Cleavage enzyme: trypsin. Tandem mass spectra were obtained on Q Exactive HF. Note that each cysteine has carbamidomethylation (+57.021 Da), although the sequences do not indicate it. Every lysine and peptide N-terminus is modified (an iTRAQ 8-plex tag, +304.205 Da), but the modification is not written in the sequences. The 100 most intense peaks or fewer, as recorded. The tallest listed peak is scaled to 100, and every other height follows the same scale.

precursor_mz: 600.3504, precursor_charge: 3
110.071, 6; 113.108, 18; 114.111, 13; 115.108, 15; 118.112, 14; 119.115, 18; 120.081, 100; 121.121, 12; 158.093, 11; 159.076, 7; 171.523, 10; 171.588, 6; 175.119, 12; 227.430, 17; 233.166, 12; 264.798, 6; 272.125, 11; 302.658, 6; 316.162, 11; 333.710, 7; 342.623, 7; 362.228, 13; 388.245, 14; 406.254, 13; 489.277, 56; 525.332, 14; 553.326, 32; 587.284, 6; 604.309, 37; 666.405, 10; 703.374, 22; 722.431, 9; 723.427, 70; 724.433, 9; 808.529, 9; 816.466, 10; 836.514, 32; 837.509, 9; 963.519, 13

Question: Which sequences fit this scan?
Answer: TFIGIFLVDGVTGR (near certain)

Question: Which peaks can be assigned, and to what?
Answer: 113.11 (reporter), 114.11 (reporter), 115.11 (reporter), 118.11 (reporter), 119.12 (reporter), 121.12 (reporter), 158.09 (y1-NH3), 159.08 (int(TG)), 175.12 (y1), 272.13 (int(VDG)), 302.66 (y6 2+), 316.16 (y3-NH3), 406.25 (b1), 489.28 (y5), 525.33 (a2), 553.33 (b2), 587.28 (y6-NH3), 604.31 (y6), 666.41 (b3), 703.37 (y7), 723.43 (b4), 724.43 (b4 isotope), 816.47 (y8), 836.51 (b5), 963.52 (y9)

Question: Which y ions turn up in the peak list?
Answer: y1, y5, y6, y7, y8 and y9.

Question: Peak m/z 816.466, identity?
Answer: m/z 816.466 is due to y8, that is, the last 8 residues (LVDGVTGR), charge 1+.

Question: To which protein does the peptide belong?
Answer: ER membrane protein complex subunit 1 (A0A8C2NES5), residues 847 to 860; it is shared, with other genes numbering 6.

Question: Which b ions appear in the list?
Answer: b1, b2, b3, b4 and b5.